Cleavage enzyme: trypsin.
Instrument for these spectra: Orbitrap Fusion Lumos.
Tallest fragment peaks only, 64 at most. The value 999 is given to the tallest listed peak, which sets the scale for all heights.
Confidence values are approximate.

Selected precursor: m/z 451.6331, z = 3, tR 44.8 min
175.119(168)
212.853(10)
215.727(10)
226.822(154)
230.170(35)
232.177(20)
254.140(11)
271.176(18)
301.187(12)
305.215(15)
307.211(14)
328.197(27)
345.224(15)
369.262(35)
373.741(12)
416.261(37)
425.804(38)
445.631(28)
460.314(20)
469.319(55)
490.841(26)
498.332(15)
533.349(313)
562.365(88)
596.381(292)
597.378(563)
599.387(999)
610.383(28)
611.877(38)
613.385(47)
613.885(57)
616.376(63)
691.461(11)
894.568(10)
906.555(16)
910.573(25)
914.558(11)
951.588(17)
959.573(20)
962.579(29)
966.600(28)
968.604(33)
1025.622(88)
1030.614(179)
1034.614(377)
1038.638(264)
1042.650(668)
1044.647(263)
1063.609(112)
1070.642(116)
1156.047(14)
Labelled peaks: 175.119: y1; 345.224: y3; 416.261: y4; 616.376: y6; 369.262: b1^2+; 425.804: b2^2+; 469.319: b3^2+; 533.349: b5^2+; 271.176: y2-NH3; 328.197: y3-NH3; 460.314: b3-H2O^2+; 445.631: prec-H2O^3+; 305.215: intact tag
Proposed peptide: [TMTpro]-K[TMTpro]ISAGIR
Estimated confidence: strong, 90%
PTMs: a TMTpro tag on the N-terminus and a TMTpro tag on K1 | Monoisotopic mass: 1351.8797 Da | Precursor mass error: -1.6 ppm | Residues whose order the peaks leave open: none